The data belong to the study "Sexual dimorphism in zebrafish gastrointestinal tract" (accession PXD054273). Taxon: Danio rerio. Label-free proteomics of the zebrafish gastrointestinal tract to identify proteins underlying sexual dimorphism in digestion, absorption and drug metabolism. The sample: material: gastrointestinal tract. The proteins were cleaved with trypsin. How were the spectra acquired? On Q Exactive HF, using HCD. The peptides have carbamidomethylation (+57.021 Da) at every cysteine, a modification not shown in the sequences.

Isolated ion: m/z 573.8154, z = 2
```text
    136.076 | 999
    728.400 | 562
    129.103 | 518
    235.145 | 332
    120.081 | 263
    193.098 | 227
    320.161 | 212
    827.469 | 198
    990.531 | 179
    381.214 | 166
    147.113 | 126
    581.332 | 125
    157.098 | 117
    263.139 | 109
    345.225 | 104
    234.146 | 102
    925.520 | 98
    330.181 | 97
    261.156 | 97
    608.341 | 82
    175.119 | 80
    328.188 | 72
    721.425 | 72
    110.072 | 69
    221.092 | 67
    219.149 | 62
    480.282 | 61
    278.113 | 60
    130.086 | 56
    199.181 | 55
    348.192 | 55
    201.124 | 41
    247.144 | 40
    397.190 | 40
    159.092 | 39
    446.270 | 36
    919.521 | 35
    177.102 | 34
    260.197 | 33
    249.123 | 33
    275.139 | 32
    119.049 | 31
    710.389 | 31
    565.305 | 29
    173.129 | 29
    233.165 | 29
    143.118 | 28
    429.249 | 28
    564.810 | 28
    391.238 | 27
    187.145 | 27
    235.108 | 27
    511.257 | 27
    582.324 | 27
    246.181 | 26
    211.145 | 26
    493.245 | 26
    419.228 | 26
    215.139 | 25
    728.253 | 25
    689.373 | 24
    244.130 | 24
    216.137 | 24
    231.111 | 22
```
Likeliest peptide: GVYVFTVFSK, probability 99%
Modified residues: none; Molecular formula: C57H83N11O14; Precursor mass error: +3.6 ppm; Matched intensity: 74%; Source protein: Complement C1q-like protein 3 (LOC103910098, A0A8M3B7U7); Residues: 111-120; Protein's organism: Danio rerio
Peak identities: 147.113 -> y1, 234.146 -> y2, 381.214 -> y3, 480.282 -> y4, 581.332 -> y5, 728.400 -> y6, 827.469 -> y7, 990.531 -> y8, 157.098 -> b2, 320.161 -> b3, 419.228 -> b4, 130.086 -> y1-NH3, 216.137 -> y2-H2O, 710.389 -> y6-H2O, 129.103 -> a2, 391.238 -> a4, 564.810 -> p-H2O^2, 565.305 -> p-NH3^2, 173.129 -> int. TV-CO, 201.124 -> int. TV, 219.149 -> int. VF-CO, 231.111 -> int. FT-H2O, 235.108 -> int. FS, 235.145 -> int. VY-CO, 247.144 -> int. VF, 249.123 -> int. FT, 263.139 -> int. VY, 330.181 -> int. VFT-H2O, 348.192 -> int. VFT, 511.257 -> int. YVFT, 120.081 -> imm F, 136.076 -> imm Y